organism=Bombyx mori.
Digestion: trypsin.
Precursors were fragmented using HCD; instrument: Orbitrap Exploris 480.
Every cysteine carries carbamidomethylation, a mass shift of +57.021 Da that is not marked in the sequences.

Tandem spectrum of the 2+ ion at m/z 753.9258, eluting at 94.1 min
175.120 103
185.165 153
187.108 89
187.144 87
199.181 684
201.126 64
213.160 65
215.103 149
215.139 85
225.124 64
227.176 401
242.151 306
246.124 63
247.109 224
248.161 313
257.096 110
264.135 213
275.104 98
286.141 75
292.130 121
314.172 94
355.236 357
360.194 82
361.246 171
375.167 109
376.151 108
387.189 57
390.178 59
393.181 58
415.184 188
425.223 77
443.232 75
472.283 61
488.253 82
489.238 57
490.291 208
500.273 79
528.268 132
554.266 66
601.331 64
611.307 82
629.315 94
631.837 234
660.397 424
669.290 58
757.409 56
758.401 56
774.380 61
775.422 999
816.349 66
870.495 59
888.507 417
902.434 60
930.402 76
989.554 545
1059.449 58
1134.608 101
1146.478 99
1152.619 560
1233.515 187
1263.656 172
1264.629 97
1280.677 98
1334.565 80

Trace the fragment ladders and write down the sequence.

The uncharged mass of the precursor at m/z 753.9258 (2+) is 1505.837 Da.

Starting from water plus a proton (19.018), the y series reads from the C-terminus:
y2 248.161: +229.143 = a gap that may be K + T (this step gives no order)
y3 361.246: +113.085 = L/I
y4 490.291: +129.045 = E
y6 660.397: +170.106 = a gap that may be A + V, or G + L/I (this step gives no order)
y7 775.422: +115.025 = perhaps D
y8 888.507: +113.085 = L/I
y9 989.554: +101.047 = T
y10 1152.619: +163.065 = Y
y11 1280.677: +128.058 = Q
From the final y ion to the whole peptide (MH+): 226.17 = perhaps L/I + L/I

b ions in order from the N-terminus, measured from a proton (1.007):
b2 227.176: +226.169 = perhaps L/I + L/I
b3 355.236: +128.060 = Q

Together the steps give {226.169}QYTL{115.025}{170.106}EL{229.143}, with each open stretch written as its mass. Leu and Ile weigh the same, so both are written L.

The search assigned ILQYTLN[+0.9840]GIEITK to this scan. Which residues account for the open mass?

Gap 226.169 -> IL (226.168)
Gap 115.025 -> N[+0.9840] (115.027)
Gap 170.106 -> GI (170.106)
Gap 229.143 -> TK (229.143)
Peptide mass: 1505.834 Da (calculated).

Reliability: 99%
Ion assignments: 187.144 (int. TL-CO) | 199.181 (a2) | 215.139 (int. TL) | 227.176 (b2) | 242.151 (int. LQ) | 248.161 (y2) | 264.135 (int. QY-CO) | 286.141 (int. LN[+0.9840]G) | 292.130 (int. QY) | 355.236 (b3) | 361.246 (y3) | 375.167 (int. QYT-H2O) | 387.189 (int. TLN[+0.9840]G) | 393.181 (int. QYT) | 415.184 (int. N[+0.9840]GIE) | 472.283 (y4-H2O) | 490.291 (y4) | 601.331 (b5-H2O) | 631.837 (y11-H2O^2) | 660.397 (y6) | 757.409 (y7-H2O) | 758.401 (y7-NH3) | 775.422 (y7) | 870.495 (y8-H2O) | 888.507 (y8) | 989.554 (y9) | 1134.608 (y10-H2O) | 1152.619 (y10) | 1263.656 (y11-NH3) | 1280.677 (y11)